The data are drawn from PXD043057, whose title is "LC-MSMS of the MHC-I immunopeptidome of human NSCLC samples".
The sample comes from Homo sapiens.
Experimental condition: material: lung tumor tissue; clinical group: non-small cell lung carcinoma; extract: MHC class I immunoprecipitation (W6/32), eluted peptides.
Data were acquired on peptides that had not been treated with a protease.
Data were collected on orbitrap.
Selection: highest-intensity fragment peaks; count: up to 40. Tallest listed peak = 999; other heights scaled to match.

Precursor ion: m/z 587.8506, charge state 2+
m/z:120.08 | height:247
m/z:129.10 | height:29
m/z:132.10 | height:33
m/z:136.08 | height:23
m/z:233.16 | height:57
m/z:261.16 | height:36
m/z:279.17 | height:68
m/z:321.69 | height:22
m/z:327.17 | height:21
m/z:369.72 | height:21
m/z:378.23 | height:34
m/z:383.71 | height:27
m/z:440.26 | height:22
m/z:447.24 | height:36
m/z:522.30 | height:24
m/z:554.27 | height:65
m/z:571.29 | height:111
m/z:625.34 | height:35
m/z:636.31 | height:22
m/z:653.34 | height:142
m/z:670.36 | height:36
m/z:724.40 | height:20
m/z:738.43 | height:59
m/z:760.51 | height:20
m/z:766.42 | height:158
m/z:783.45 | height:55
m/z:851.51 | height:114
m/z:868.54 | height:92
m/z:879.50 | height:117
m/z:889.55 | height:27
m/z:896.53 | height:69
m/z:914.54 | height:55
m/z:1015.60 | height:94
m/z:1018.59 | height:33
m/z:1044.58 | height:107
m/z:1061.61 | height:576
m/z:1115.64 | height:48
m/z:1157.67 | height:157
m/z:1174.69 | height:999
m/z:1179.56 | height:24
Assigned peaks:
* 132.10 = y1 +L
* 279.17 = y2 +F
* 760.51 = y6
* 889.55 = y7 +E
* 1018.59 = y8 +E
* 571.29 = b4
* 670.36 = b5 +V
* 783.45 = b6 +I
* 896.53 = b7 +L
* 522.30 = b8^2 +F
* 261.16 = y2-H2O
* 554.27 = b4-NH3
* 653.34 = b5-NH3
* 327.17 = b5-NH3^2
* 766.42 = b6-NH3
* 383.71 = b6-NH3^2
* 879.50 = b7-NH3
* 440.26 = b7-NH3^2
* 868.54 = a7
* 1174.69 = parent
* 120.08 = F immonium
Possible peptides:
1) REERVILFL 99%
Modified residues: none; Precursor mass error: -0.3 ppm; Explained intensity: 61%; Bond coverage: 8 of 8; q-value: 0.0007; From protein: Acetoacetyl-CoA synthetase (AACS, Q86V21); Protein positions: 579-587; Protein's organism: Homo sapiens; Measured neutral mass: 1173.687 Da